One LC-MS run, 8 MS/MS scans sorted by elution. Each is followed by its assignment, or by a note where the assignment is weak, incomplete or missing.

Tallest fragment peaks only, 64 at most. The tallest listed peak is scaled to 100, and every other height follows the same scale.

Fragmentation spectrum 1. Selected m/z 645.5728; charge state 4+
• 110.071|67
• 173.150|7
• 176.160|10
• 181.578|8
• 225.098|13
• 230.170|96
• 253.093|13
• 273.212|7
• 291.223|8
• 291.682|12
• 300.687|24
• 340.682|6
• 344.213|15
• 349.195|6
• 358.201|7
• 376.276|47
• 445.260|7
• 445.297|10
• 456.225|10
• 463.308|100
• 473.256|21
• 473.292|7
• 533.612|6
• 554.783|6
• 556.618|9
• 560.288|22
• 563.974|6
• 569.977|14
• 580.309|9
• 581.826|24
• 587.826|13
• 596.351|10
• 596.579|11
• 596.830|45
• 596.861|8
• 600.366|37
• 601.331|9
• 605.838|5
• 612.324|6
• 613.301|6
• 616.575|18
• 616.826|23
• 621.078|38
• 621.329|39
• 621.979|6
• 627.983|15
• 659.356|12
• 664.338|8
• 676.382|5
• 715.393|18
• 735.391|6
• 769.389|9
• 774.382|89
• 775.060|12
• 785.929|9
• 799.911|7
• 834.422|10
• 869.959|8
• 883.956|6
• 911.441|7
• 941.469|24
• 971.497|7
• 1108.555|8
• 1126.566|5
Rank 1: (+229.16)-NESVDHSK(+229.16)NES(+79.97)VDHSK(+229.16)
ID confidence: 98%
Intensity explained: 69% | Bond coverage: 12 of 15 | Order taken from the database: S7-N9, S11-V12
Identified fragments: 463.308 (y2); 230.170 (intact tag); 774.382 (b5); 110.071 (imm H); 376.276 (y1); 621.329 (p-H3PO4⁴⁺+i); 621.078 (p-H3PO4⁴⁺); 600.366 (y3); 941.469 (b13-H3PO4²⁺); 300.687 (y3²⁺); 560.288 (b3); 473.256 (b2); 715.393 (y4); 344.213 (b1); 253.093 (int DH); 225.098 (int HS); 659.356 (b4); 291.682 (y3-H2O²⁺); 834.422 (b11-H3PO4²⁺); 445.297 (y2-H2O); 456.225 (b6²⁺); 785.929 (y10-H3PO4²⁺); 911.441 (b6); 445.260 (a2); 799.911 (b10²⁺); 358.201 (y4²⁺); 735.391 (b9²⁺); 533.612 (b10³⁺); 883.956 (b12-H3PO4²⁺); 349.195 (y4-H2O²⁺); 1126.566 (y8-H3PO4)

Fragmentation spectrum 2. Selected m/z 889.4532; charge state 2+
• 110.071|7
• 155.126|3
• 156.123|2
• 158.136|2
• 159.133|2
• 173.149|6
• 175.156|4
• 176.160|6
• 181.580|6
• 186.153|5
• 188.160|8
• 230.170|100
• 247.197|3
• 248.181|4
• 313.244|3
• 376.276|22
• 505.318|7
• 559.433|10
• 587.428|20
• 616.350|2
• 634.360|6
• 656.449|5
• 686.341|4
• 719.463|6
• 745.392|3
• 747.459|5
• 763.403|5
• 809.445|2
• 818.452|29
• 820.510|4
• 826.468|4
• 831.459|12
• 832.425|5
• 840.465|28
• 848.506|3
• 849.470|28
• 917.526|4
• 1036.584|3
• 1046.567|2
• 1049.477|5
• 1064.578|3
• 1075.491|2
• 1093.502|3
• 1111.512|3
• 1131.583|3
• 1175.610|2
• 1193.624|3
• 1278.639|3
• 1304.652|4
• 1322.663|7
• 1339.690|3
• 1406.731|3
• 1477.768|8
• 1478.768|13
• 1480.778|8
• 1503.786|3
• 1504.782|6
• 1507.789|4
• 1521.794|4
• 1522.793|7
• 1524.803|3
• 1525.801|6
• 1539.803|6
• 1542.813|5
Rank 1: (+229.16)-K(+229.16)C(+57.02)TS(+79.97)EEEK(+229.16)
ID confidence: 99%
Intensity explained: 48% | Bond coverage: 7 of 7 | Order taken from the database: none
Identified fragments: 230.170 (intact tag); 840.465 (p-H3PO4²⁺); 376.276 (y1); 587.428 (b1); 559.433 (a1); 505.318 (y2); 719.463 (a2); 634.360 (y3); 747.459 (b2); 763.403 (y4); 832.425 (y5-H3PO4); 917.526 (b4-H3PO4); 820.510 (a3); 1304.652 (b7-H3PO4); 848.506 (b3); 1093.502 (y7-H3PO4); 745.392 (y4-H2O); 1046.567 (b5-H3PO4); 616.350 (y3-H2O); 1175.610 (b6-H3PO4)

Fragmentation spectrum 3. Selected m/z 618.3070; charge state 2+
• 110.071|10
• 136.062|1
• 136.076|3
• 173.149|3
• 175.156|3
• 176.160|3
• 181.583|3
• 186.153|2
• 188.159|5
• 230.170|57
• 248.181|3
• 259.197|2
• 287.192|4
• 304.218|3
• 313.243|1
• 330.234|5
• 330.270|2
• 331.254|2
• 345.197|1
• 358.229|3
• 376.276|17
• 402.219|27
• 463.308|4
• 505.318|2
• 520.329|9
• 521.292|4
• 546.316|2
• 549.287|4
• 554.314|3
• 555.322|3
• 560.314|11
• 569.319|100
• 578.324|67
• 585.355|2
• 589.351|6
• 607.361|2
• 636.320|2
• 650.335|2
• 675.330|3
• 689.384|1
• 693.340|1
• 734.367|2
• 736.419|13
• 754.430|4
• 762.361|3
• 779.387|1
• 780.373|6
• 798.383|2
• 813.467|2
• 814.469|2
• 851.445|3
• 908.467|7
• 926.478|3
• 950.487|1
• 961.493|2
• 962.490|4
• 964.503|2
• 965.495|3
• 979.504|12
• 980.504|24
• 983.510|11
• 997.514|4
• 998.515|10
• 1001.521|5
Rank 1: (+229.16)-GDFS(+79.97)GSK(+229.16)
ID confidence: 95%
Intensity explained: 50% | Bond coverage: 6 of 6 | Order taken from the database: none
Identified fragments: 569.319 (p-H3PO4²⁺); 230.170 (intact tag); 402.219 (b2); 376.276 (y1); 736.419 (y5-H3PO4); 520.329 (y3); 589.351 (y4-H3PO4); 287.192 (b1); 549.287 (b3); 521.292 (a3); 463.308 (y2); 762.361 (b6-H3PO4); 675.330 (b5-H3PO4); 851.445 (y6-H3PO4); 259.197 (a1)

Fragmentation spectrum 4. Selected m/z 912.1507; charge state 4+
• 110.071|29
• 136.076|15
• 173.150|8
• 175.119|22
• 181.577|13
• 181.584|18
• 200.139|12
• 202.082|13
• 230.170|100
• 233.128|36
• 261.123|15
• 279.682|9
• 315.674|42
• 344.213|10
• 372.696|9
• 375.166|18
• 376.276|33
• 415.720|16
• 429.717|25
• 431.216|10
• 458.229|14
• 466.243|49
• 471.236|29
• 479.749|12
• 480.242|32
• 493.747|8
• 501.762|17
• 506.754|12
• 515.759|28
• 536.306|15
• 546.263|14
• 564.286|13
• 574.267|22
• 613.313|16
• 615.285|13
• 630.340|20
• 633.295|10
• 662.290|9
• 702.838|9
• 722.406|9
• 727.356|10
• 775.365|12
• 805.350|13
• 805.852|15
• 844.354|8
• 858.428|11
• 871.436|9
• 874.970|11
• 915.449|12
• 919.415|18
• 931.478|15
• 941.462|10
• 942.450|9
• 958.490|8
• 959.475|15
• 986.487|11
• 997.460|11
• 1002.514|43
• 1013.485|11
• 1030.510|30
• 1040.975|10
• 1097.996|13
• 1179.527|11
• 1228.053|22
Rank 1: (+229.16)-REDNNTAPYNS(+79.97)GVNLSSSSNFRNDSSSNM(+15.99)R
ID confidence: 15%
Not ruled out: (+229.16)-REDNNTAPYNSGVNLS(+79.97)SSSNFRNDSSSNM(+15.99)R (10%); (+229.16)-REDNNTAPYNSGVNLSSSSNFRNDSS(+79.97)SNM(+15.99)R (10%); (+229.16)-REDNNTAPYNSGVNLSSSSNFRNDS(+79.97)SSNM(+15.99)R (10%)
Identified fragments under the best match: 230.170 (intact tag); 1002.514 (a7); 315.674 (b3²⁺); 480.242 (b6²⁺); 1030.510 (b7); 471.236 (b6-H2O²⁺); 515.759 (b7²⁺); 429.717 (b5²⁺); 175.119 (y1); 630.340 (b3); 375.166 (int PYN); 613.313 (b3-NH3); 136.076 (imm Y); 959.475 (b6); 931.478 (a6); 546.263 (y5-CH4SO); 564.286 (b8²⁺); 506.754 (b7-H2O²⁺); 1013.485 (b7-NH3); 858.428 (b5); 633.295 (y6-CH4SO); 941.462 (b6-H2O); 727.356 (b4-NH3); 702.838 (b10²⁺); 372.696 (b4²⁺); 942.450 (b6-NH3)

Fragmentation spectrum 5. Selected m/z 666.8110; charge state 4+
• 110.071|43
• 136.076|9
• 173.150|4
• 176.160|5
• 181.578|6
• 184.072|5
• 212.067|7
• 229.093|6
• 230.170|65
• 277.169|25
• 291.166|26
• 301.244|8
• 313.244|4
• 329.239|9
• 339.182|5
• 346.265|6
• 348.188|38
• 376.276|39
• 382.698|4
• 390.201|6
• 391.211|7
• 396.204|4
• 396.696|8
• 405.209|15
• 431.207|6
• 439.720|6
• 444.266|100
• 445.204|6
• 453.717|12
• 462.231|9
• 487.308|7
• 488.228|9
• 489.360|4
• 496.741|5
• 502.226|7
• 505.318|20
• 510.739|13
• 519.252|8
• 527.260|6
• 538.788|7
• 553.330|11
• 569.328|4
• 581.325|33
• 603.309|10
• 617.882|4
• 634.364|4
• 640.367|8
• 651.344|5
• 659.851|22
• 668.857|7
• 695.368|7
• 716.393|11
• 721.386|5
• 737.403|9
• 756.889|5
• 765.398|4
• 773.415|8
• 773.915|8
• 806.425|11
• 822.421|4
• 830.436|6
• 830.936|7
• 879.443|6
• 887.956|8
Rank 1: (+229.16)-VDHNNNNLLERNS(+79.97)S(+79.97)YEK(+229.16)
ID confidence: 90%
Not ruled out: (+229.16)-VDHNNNNLLERNSS(+79.97)Y(+79.97)EK(+229.16) (5%)
Intensity explained: 64% | Bond coverage: 9 of 16 | Order taken from the database: L8-Y15
Identified fragments under the best match: 444.266 (b2); 230.170 (intact tag); 110.071 (imm H); 376.276 (y1); 348.188 (b4²⁺); 581.325 (b3); 291.166 (b3²⁺); 505.318 (y2); 405.209 (b5²⁺); 510.739 (b7-NH3²⁺); 453.717 (b6-NH3²⁺); 553.330 (a3); 329.239 (b1); 462.231 (b6²⁺); 136.076 (imm Y); 737.403 (y4-H3PO4); 301.244 (a1); 396.696 (b5-NH3²⁺); 519.252 (b7²⁺); 487.308 (y2-H2O); 695.368 (b4); 229.093 (int NN); 339.182 (b4-H2O²⁺); 396.204 (b5-H2O²⁺)

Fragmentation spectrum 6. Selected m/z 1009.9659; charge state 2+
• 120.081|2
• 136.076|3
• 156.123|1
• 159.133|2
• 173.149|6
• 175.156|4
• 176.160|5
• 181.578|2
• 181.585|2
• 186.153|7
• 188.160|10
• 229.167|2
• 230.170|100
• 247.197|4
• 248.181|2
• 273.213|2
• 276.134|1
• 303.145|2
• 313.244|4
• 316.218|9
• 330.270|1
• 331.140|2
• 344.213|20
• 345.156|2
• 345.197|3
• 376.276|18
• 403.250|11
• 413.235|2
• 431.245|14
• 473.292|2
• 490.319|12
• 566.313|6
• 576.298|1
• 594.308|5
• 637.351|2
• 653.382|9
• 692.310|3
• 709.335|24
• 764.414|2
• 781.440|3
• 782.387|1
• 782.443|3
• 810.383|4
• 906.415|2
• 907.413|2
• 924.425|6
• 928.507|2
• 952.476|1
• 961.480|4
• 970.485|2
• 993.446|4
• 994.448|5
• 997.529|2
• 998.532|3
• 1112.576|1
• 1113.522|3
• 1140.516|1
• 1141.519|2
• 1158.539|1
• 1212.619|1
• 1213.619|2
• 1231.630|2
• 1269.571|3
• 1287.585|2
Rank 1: (+229.16)-NSYDTNS(+79.97)FQYNK(+229.16)
ID confidence: 99%
Intensity explained: 75% | Bond coverage: 11 of 11 | Order taken from the database: none
Identified fragments: 230.170 (intact tag); 709.335 (b4); 344.213 (b1); 376.276 (y1); 431.245 (b2); 490.319 (y2); 403.250 (a2); 316.218 (a1); 653.382 (y3); 924.425 (b6); 566.313 (a3); 594.308 (b3); 994.448 (b7-H3PO4+i); 993.446 (b7-H3PO4); 810.383 (b5); 136.076 (imm Y); 998.532 (y6-H3PO4+i); 781.440 (y4); 692.310 (b4-NH3); 473.292 (y2-NH3); 413.235 (b2-H2O); 997.529 (y6-H3PO4); 120.081 (imm F); 928.507 (y5); 764.414 (y4-NH3); 907.413 (b6-H2O+i); 906.415 (b6-H2O); 1140.516 (b8-H3PO4); 782.387 (a5); 1212.619 (y8-H3PO4); 576.298 (b3-H2O); 276.134 (int FQ)

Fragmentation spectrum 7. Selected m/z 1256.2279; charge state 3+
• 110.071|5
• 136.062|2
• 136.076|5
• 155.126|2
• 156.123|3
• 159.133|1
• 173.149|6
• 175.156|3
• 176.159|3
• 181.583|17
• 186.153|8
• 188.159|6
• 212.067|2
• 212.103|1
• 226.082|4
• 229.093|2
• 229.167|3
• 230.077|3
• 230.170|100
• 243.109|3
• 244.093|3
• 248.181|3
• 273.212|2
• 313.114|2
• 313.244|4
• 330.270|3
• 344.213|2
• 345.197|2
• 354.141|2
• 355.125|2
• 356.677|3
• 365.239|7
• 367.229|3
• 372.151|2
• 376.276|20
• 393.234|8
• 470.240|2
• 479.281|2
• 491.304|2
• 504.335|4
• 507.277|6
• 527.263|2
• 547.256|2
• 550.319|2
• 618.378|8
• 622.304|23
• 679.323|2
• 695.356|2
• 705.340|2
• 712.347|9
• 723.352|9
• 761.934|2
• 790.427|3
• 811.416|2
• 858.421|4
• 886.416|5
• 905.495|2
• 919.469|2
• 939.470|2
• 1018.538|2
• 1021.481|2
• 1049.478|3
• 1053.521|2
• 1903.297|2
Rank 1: (+229.16)-YNDTYYNNDNNNNNS(+79.97)DK(+229.16)FVEGDNQK(+229.16)
ID confidence: 90%
Not ruled out: (+229.16)-YNDTYY(+79.97)NNDNNNNNSDK(+229.16)FVEGDNQK(+229.16) (5%)
Intensity explained: 61% | Bond coverage: 13 of 24 | Order taken from the database: N7-D16, K17-F18, G21-D22
Identified fragments under the best match: 230.170 (intact tag); 622.304 (b3); 376.276 (y1); 723.352 (b4); 393.234 (b1); 618.378 (y3); 365.239 (a1); 507.277 (b2); 136.076 (imm Y); 886.416 (b5); 858.421 (a5); 504.335 (y2); 790.427 (y5); 1049.478 (b6); 919.469 (y6); 1018.538 (y7); 695.356 (a4); 1021.481 (a6); 761.934 (y9²⁺); 479.281 (a2); 705.340 (b4-H2O)

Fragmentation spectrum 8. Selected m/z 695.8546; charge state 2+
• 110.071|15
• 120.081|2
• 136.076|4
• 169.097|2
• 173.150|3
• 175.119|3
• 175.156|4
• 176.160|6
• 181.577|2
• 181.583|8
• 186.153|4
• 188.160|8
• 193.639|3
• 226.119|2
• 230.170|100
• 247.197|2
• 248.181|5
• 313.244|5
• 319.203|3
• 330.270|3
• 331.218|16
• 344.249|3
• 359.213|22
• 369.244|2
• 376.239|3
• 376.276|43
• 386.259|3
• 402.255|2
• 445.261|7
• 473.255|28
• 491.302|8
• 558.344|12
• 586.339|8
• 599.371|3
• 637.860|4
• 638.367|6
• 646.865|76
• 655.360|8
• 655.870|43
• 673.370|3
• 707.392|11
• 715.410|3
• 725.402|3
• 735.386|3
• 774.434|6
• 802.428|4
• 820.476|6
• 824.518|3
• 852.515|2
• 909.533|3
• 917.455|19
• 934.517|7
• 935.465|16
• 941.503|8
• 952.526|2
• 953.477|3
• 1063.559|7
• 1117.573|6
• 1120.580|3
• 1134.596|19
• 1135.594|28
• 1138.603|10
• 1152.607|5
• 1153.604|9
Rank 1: (+229.16)-ENIS(+79.97)FDK(+229.16)
ID confidence: 99%
Intensity explained: 57% | Bond coverage: 6 of 6 | Order taken from the database: none
Identified fragments: 230.170 (intact tag); 646.865 (p-H3PO4²⁺); 376.276 (y1); 473.255 (b2); 359.213 (b1); 917.455 (b6-H3PO4); 331.218 (a1); 558.344 (a3); 707.392 (y4-H3PO4); 655.360 (b4-H3PO4); 586.339 (b3); 491.302 (y2); 445.261 (a2); 934.517 (y6-H3PO4); 820.476 (y5-H3PO4); 638.367 (y3); 802.428 (b5-H3PO4); 120.081 (imm F)

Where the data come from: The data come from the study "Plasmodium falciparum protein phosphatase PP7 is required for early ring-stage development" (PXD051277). Source species: Plasmodium falciparum 3D7. Sample conditions: strain: 3D7 DiCre PP7-HA:loxP; material: schizonts (saponin-lysed parasite pellet); medium: RPMI 1640 with Albumax II in human erythrocytes; extract: SMOAC phosphopeptide enrichment, basic reversed-phase fractionation; tmt channels: vehicle (DMSO) vs rapamycin-induced PP7 disruption, 5 each; fraction: fraction 4. The proteins underwent trypsin digestion. The spectra come from Orbitrap Eclipse, and fragmentation was by HCD.